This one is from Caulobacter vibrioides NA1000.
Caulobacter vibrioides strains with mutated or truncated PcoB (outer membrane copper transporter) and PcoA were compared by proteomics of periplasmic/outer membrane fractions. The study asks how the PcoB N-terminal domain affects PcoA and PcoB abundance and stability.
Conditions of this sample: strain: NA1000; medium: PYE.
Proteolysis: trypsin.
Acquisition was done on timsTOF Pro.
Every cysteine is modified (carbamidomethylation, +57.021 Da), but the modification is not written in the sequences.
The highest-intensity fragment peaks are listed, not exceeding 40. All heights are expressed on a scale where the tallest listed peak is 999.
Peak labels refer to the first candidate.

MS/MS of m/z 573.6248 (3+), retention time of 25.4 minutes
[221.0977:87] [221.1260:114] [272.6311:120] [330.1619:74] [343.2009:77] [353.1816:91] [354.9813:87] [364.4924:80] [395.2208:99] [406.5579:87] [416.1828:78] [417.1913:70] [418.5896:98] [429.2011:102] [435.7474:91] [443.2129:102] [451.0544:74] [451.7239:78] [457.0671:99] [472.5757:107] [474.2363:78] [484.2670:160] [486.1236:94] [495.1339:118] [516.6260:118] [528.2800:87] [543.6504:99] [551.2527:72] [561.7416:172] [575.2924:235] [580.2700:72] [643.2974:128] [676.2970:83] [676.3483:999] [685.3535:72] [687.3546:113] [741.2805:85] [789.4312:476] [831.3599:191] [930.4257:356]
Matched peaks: y5 (575.2924), y6 +T (676.3483), y7 +I (789.4312), y7²⁺ (395.2208), b4 (474.2363), b8 (831.3599), b8²⁺ (416.1828), b9 +V (930.4257), y3-NH3 (330.1619), y8-H2O²⁺ (435.7474)
Top hit: MDKVGNEGVITVEEAK
Estimated confidence: 90%
Other possibilities: -
Theoretical neutral mass: 1717.8557 Da
Matched intensity: 48%
Backbone bonds with an ion: 5 of 15
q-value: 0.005
Protein match: Chaperonin GroEL (groEL, B8H163)
Order not fixed by the main ion series: M1-V4, G5-G8, V12-K16